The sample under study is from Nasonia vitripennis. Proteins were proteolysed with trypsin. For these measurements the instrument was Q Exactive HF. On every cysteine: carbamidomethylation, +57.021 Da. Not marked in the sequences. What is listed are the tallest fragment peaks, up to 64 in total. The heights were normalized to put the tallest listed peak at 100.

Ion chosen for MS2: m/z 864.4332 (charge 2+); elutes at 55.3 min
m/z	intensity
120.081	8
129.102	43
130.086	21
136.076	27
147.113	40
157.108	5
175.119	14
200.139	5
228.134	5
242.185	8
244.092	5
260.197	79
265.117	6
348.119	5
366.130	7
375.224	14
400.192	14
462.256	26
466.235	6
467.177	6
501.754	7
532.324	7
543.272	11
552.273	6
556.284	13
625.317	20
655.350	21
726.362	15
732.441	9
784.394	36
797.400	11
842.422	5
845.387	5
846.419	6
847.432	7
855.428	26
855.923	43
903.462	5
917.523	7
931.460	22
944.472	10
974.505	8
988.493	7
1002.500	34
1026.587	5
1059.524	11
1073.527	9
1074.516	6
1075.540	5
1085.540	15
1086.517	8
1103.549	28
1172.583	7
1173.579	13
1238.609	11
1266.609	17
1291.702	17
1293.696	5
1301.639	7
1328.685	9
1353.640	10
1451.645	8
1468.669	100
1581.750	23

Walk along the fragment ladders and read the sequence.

The precursor, m/z 864.4332 with charge state 2+, has neutral mass 1726.852 Da.

y ladder as read from the C-terminus, with water plus a proton (19.018) as the base:
y1 147.113: +128.095 = K
y2 260.197: +113.084 = L/I
y3 375.224: +115.027 = D
y4 462.256: +87.032 = S
y5 625.317: +163.061 = Y
y6 726.362: +101.045 = T
y7 797.400: +71.038 = A
y8 944.472: +147.072 = F
y10 1172.583: +228.111 = a gap that could be D + L/I, or E + V, or M + P
y 1328.685: +156.102 = a gap that could be R, or G + V
The whole peptide (MH+) lies 399.17 above the last y ion, matching residues left unassigned

Reading from the N-terminal end, the b series starts at a proton (1.007):
b 400.192: +399.185 = residues left unassigned
b 556.284: +156.092 = a gap that could be R, or G + V
b 655.350: +99.066 = V
b 784.394: +129.044 = E
b 931.460: +147.066 = F
b 1002.500: +71.040 = A
b 1103.549: +101.049 = T
b 1266.609: +163.060 = Y
b 1353.640: +87.031 = S
b 1468.669: +115.029 = D
b 1581.750: +113.081 = L/I
What is left from the last b ion to MH+ less water: 128.10 = K

So far the sequence reads [399.185][156.092]VEFATYSDLK, with masses in place of the unread parts. Read L as L or I.

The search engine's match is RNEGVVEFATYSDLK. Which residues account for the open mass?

RNE weighs 399.187, for the gap of 399.185.
GV weighs 156.090, for the gap of 156.092.
Calculated mass 1726.853 Da; observed 1726.852 Da.

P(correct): 99%
Peak annotations: 120.081 (immonium F) | 129.102 (y1-18) | 130.086 (y1-17) | 136.076 (immonium Y) | 147.113 (y1) | 242.185 (y2-18) | 244.092 (int(NE)) | 260.197 (y2) | 265.117 (int(TY)) | 348.119 (int(YSD-18)) | 366.130 (int(YSD)) | 375.224 (y3) | 400.192 (b3) | 462.256 (y4) | 466.235 (b8^2) | 467.177 (int(TYSD)) | 501.754 (b9^2) | 543.272 (b10-18^2) | 552.273 (b10^2) | 556.284 (b5) | 625.317 (y5) | 655.350 (b6) | 726.362 (y6) | 784.394 (b7) | 797.400 (y7) | 855.428 (precursor-18^2) | 855.923 (precursor-17^2) | 903.462 (a8) | 931.460 (b8) | 944.472 (y8) | 974.505 (a9) | 1002.500 (b9) | 1085.540 (b10-18) | 1086.517 (b10-17) | 1103.549 (b10) | 1172.583 (y10) | 1238.609 (a11) | 1266.609 (b11) | 1328.685 (y12) | 1353.640 (b12) | 1451.645 (b13-17) | 1468.669 (b13) | 1581.750 (b14)